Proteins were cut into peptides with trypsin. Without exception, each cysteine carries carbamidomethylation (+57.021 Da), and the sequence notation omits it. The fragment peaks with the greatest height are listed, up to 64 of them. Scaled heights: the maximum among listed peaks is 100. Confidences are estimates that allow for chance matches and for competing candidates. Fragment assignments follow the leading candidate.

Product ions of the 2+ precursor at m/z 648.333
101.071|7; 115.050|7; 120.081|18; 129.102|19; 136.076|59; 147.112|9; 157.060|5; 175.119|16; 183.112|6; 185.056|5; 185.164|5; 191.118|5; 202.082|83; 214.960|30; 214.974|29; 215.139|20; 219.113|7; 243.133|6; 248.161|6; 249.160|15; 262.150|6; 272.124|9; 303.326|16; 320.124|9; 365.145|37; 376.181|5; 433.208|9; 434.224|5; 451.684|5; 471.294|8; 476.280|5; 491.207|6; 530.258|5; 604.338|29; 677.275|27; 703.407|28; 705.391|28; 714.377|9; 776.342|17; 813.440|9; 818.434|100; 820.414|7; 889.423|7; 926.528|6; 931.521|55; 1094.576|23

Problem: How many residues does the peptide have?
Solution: 11 residues in total.

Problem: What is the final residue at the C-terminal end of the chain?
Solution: That is arginine (R).

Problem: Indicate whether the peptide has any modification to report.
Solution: The answer is no.

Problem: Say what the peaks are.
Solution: y7 = 818.434, b2 = 202.082, immonium Y = 136.076, y8 = 931.521, b3 = 365.145, y5 = 604.338, y6 = 703.407, y9 = 1094.576, y1 = 175.119, immonium Q = 101.071, b2-NH3 = 185.056, y4 = 476.280

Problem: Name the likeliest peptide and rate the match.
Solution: SNYIDVQTTVR - secure, 99%

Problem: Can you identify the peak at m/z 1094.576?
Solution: The peak at m/z 1094.576 is assigned to y9, which represents the last 9 residues (YIDVQTTVR), charge 1+.

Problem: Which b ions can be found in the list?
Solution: b2 and b3.